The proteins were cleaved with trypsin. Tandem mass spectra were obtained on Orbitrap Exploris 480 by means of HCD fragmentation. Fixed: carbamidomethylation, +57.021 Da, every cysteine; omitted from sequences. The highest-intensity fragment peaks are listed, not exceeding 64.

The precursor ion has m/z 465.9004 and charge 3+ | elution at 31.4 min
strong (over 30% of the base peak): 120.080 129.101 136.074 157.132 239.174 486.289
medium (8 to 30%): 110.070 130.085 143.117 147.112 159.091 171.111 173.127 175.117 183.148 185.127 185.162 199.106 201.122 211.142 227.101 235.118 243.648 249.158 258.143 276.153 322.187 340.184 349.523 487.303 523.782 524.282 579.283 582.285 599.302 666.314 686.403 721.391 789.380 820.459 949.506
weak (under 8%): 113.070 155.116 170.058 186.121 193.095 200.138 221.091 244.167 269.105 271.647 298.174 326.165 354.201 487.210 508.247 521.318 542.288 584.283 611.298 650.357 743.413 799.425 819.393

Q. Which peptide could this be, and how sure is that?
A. EGYPEVAEAFKR (98%)

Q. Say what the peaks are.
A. 136.074 imm. Y | 120.080 imm. F | 175.117 y1 | 721.391 y6 | 349.523 y9^3+ | 820.459 y7 | 524.282 y9^2+ 13C | 523.782 y9^2+ | 949.506 y8 | 521.318 y4 | 650.357 y5 | 611.298 b11^2+
Further peaks fit a co-eluting peptide: KAINDGISLPIEK (3+), giving 147.112 y1 | 200.138 b2 | 276.153 y2 | 486.289 y4 | 542.288 b5 | 686.403 y6 | 799.425 b8